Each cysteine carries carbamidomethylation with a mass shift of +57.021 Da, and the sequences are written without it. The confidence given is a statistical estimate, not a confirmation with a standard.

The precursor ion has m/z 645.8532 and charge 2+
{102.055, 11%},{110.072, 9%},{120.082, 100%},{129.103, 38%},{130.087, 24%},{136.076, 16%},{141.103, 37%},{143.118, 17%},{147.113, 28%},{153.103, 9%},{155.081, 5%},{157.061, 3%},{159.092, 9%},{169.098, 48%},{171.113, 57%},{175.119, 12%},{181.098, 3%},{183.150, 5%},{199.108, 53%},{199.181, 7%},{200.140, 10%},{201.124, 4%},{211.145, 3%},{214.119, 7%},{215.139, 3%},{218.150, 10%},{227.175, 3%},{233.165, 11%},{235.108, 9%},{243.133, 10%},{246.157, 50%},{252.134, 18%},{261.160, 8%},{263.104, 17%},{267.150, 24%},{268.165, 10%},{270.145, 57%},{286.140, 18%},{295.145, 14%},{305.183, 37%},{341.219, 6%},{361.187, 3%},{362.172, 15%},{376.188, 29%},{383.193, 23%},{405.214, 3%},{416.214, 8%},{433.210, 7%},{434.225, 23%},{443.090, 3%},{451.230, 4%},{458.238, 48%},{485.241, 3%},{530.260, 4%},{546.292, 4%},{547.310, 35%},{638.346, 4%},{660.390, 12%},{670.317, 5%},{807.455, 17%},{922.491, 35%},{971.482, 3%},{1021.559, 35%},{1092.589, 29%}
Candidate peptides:
1. TPAVDFILESAK: 0.99
PTMs: none
Chemical formula: C59H95N13O19
Protein: Nucleoside hydrolase (FUT82_09765, A0A0B7GSZ1)
Position in protein: 108-119
Assignments:
mz,ion
120.082,imm. F
171.113,a2
270.145,b3
199.108,b2
169.098,internal PA
129.103,y1-H2O
305.183,y3
141.103,internal PA-CO
547.310,y5
922.491,y8
1021.559,y9
376.188,internal DFI
1092.589,y10
147.113,y1
130.087,y1-NH3
383.193,internal PAVD
434.225,y4
252.134,b3-H2O
286.140,internal AVD
807.455,y7
263.104,internal DF
362.172,internal VDF
660.390,y6
102.055,imm. E
233.165,internal FI-CO
243.133,internal LE
218.150,y2
268.165,internal PAV
200.140,y2-H2O
235.108,internal DF-CO
261.160,internal FI
416.214,y4-H2O
199.181,internal IL-CO
433.210,internal AVDF
201.124,y2-NH3
530.260,internal PAVDF
181.098,b2-H2O
215.139,internal LE-CO
227.175,internal IL

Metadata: Conditions of this sample: material: cell pellet. Peptides were produced with trypsin as the protease. The mass spectrometer was Q Exactive.